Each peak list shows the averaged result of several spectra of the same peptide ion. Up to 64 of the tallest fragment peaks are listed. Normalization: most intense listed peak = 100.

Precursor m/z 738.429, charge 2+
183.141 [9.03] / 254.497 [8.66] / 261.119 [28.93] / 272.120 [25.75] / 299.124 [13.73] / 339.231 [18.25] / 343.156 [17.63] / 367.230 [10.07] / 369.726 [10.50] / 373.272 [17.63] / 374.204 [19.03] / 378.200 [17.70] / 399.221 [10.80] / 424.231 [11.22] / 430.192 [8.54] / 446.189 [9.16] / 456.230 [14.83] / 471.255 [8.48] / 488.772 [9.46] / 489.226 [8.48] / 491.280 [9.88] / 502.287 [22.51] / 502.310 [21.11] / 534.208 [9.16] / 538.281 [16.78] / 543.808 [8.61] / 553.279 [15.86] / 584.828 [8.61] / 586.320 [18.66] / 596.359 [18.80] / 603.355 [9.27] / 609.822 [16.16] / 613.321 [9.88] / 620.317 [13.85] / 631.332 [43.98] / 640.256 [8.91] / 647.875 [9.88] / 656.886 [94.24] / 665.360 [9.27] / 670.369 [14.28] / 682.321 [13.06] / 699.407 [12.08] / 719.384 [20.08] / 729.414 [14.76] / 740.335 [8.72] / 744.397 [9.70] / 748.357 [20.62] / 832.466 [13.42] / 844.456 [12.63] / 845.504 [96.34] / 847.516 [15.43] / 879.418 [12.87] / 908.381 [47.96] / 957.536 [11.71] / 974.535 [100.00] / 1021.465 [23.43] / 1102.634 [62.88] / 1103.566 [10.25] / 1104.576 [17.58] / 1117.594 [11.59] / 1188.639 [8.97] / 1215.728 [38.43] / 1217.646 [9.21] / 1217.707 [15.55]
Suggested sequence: YPLKEPFVELLK
Probability: 99%
PTMs: none | Matched intensity: 50% | Cleavages seen: 8 of 11 | Residues whose order the peaks leave open: P6-V8
Ions assigned: [(261.119, "b2"), (339.231, "int. PLK"), (373.272, "y3"), (374.204, "b3"), (502.310, "b4"), (586.320, "int. PFVEL"), (613.321, "b5-H2O"), (631.332, "b5"), (647.875, "y11-H2O++"), (656.886, "y11++"), (665.360, "b11++"), (699.407, "int. PFVELL"), (729.414, "prec-H2O++"), (845.504, "y7"), (957.536, "y8-NH3"), (974.535, "b8"), (1102.634, "y9"), (1103.566, "b9"), (1215.728, "y10")]

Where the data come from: Material from Zea mays was analysed. Dissociation method: CID.